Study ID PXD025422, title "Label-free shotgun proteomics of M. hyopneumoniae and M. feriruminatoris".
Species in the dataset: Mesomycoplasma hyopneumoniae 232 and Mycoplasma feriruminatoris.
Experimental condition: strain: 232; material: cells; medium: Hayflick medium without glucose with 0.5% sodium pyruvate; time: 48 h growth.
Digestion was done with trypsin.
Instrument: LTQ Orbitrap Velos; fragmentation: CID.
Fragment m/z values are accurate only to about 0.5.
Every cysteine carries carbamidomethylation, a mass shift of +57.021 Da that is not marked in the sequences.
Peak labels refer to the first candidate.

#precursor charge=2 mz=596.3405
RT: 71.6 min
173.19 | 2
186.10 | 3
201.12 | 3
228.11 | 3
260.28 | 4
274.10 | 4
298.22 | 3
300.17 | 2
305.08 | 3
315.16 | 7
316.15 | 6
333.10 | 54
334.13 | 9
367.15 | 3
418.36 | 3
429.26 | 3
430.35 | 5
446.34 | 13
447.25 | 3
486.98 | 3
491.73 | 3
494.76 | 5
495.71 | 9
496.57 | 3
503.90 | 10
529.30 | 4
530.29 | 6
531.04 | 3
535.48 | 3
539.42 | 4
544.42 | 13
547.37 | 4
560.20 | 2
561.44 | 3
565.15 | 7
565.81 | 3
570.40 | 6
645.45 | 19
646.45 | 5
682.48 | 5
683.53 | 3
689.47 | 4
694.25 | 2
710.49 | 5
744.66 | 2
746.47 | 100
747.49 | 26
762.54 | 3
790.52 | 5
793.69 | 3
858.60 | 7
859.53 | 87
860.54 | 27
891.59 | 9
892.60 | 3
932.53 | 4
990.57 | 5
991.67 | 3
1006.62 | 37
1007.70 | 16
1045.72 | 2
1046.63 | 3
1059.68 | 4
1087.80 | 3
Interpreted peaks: 260.28 y2, 430.35 y4, 544.42 y5, 645.45 y6, 746.47 y7, 859.53 y8, 1006.62 y9, 503.90 y9(2+), 539.42 y10(2+), 186.10 b2, 333.10 b3, 446.34 b4, 547.37 b5, 762.54 b7, 932.53 b9, 1045.72 b10, 1059.68 y10-H2O, 315.16 b3-H2O, 429.26 b4-NH3, 529.30 b5-H2O, 530.29 b5-NH3, 418.36 a4, 447.25 b4 M+1, 646.45 y6 M+1, 747.49 y7 M+1, 860.54 y8 M+1, 1007.70 y9 M+1
Candidate peptides:
1. NAFITTNGILK: 99%
Modified residues: none; Elemental formula: C54H90N14O16; Calculated mass: 1190.6659 Da; Error: +0.4 ppm; Intensity explained: 75%; Bonds covered: 9 of 10